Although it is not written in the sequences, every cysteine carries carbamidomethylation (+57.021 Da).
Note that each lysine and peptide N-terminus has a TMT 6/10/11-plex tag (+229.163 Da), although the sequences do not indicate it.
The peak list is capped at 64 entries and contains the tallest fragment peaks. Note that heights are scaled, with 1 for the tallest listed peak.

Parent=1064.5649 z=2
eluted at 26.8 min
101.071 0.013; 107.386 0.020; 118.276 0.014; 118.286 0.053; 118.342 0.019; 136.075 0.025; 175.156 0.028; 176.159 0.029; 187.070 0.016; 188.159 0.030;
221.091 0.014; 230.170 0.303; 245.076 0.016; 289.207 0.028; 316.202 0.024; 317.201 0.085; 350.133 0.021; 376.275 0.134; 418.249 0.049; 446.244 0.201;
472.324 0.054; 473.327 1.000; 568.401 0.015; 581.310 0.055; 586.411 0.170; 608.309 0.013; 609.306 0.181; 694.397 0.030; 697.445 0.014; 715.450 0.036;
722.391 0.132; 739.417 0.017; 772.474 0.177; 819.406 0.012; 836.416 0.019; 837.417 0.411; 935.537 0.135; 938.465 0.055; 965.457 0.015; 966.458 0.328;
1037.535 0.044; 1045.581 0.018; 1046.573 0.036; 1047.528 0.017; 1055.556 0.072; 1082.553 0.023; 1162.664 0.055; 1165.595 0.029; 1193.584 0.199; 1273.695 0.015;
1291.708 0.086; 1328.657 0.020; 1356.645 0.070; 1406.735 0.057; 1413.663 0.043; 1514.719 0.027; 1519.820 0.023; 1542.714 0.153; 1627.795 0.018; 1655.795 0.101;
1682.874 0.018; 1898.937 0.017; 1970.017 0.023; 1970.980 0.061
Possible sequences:
  SEYLDEVQYGELPK (firm)
Mods: only the fixed ones; Calculated monoisotopic mass: 2127.1141 Da; Precursor mass error: +0.5 ppm; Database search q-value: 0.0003; Species: Gallus gallus; Neutral mass: 2127.115 Da
Annotation:
101.071 0.013 <imm. Q>; 107.386 0.020 <?>; 118.276 0.014 <?>; 118.286 0.053 <?>; 118.342 0.019 <?>; 136.075 0.025 <imm. Y>; 175.156 0.028 <?>; 176.159 0.029 <?>; 187.070 0.016 <internal GE>; 188.159 0.030 <?>;
221.091 0.014 <internal YG>; 230.170 0.303 <intact tag>; 245.076 0.016 <internal DE>; 289.207 0.028 <a(1)>; 316.202 0.024 <?>; 317.201 0.085 <b(1)>; 350.133 0.021 <internal YGE>; 376.275 0.134 <y(1)>; 418.249 0.049 <a(2)>; 446.244 0.201 <b(2)>;
472.324 0.054 <?>; 473.327 1.000 <y(2)>; 568.401 0.015 <y(3)-H2O>; 581.310 0.055 <a(3)>; 586.411 0.170 <y(3)>; 608.309 0.013 <?>; 609.306 0.181 <b(3)>; 694.397 0.030 <a(4)>; 697.445 0.014 <y(4)-H2O>; 715.450 0.036 <y(4)>;
722.391 0.132 <b(4)>; 739.417 0.017 <?>; 772.474 0.177 <y(5)>; 819.406 0.012 <b(5)-H2O>; 836.416 0.019 <?>; 837.417 0.411 <b(5)>; 935.537 0.135 <y(6)>; 938.465 0.055 <a(6)>; 965.457 0.015 <?>; 966.458 0.328 <b(6)>;
1037.535 0.044 <?>; 1045.581 0.018 <y(7)-H2O>; 1046.573 0.036 <y(7)-NH3>; 1047.528 0.017 <?>; 1055.556 0.072 <prec-H2O²⁺>; 1082.553 0.023 <?>; 1162.664 0.055 <y(8)>; 1165.595 0.029 <a(8)>; 1193.584 0.199 <b(8)>; 1273.695 0.015 <y(9)-H2O>;
1291.708 0.086 <y(9)>; 1328.657 0.020 <a(9)>; 1356.645 0.070 <b(9)>; 1406.735 0.057 <y(10)>; 1413.663 0.043 <b(10)>; 1514.719 0.027 <a(11)>; 1519.820 0.023 <y(11)>; 1542.714 0.153 <b(11)>; 1627.795 0.018 <a(12)>; 1655.795 0.101 <b(12)>;
1682.874 0.018 <y(12)>; 1898.937 0.017 <?>; 1970.017 0.023 <?>; 1970.980 0.061 <?>

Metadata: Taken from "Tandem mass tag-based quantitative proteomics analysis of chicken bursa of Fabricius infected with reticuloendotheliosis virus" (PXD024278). The sample was taken from Gallus gallus. The sample: strain: specific-pathogen-free chicken; material: bursa of Fabricius; fraction: 5. Digest: trypsin. Instrument = Q Exactive Plus; fragmentation = HCD.